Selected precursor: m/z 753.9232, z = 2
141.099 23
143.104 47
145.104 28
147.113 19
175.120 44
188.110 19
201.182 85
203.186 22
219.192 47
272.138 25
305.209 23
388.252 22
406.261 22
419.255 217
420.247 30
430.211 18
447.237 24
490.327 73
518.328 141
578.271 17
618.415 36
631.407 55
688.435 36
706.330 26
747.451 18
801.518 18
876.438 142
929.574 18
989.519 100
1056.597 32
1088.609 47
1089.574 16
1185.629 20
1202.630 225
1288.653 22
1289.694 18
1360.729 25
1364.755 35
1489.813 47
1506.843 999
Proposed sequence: [+304.2054]-NVIGLQMGTNR
Confidence in the match: 99%
PTMs: an iTRAQ 8-plex tag on the N-terminus
Molecular formula: C56[13C]7H111N20[15N]O19S
Monoisotopic mass: 1505.8291 Da
Mass error: +1.8 ppm
Share of listed intensity explained: 69%
Cleavages seen: 8 of 10
Stretches of unproven order: G8-N10
Matched peaks:
mz,ion
1506.84,precursor
419.26,b1
876.44,y8
518.33,b2
989.52,y9
490.33,a2
631.41,b3
1088.61,y10
175.12,y1
688.44,b4
706.33,y6
272.14,y2-NH3
447.24,y4
801.52,b5
929.57,b6
430.21,y4-NH3
578.27,y5

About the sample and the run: Taxonomy: Homo sapiens. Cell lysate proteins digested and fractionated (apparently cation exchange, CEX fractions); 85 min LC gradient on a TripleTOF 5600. Sample details: strain: Calu-3; material: cells. The enzyme used for digestion was trypsin. Acquisition was done on TripleTOF 5600.